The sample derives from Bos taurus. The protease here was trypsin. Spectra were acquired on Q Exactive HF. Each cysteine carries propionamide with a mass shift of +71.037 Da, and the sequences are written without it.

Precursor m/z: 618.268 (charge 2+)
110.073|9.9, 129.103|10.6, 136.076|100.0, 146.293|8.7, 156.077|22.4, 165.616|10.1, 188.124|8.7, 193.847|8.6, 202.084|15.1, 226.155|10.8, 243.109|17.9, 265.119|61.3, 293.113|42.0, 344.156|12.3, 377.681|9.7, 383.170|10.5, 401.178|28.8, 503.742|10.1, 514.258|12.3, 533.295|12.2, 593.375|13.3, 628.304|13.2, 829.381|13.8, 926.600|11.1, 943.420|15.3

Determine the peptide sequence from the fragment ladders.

From precursor m/z 618.268 and charge 2+, the neutral mass comes to 1234.521 Da.

y ladder, starting at 19.018 for water plus a proton, read from the C-terminus:
y1 156.077: +137.059 = H
y2 243.109: +87.032 = S
y3 344.156: +101.047 = T
y4 401.178: +57.022 = G
y5 514.258: +113.080 = L/I
y6 628.304: +114.046 = N
y8 829.381: +201.077 = a gap that fits N + S (order open)
y9 943.420: +114.039 = N
From the final y ion to the full peptide (MH+): 292.11 = a gap that fits E + Y (order open)

From these steps alone: [292.11]N[201.077]NLGTSH. Each L may be isoleucine.

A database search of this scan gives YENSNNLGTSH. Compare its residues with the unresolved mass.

The gap of 292.11 is YE, calculated 292.106.
The gap of 201.077 is SN, calculated 201.075.
Total: 1234.521 Da calculated, 1234.521 Da from the precursor.

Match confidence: 0.99
Peak identities: 110.073: H immonium; 136.076: Y immonium; 156.077: y1; 202.084: int(NS); 243.109: y2; 265.119: a2; 293.113: b2; 344.156: y3; 383.170: y4-H2O; 401.178: y4; 514.258: y5; 628.304: y6; 829.381: y8; 943.420: y9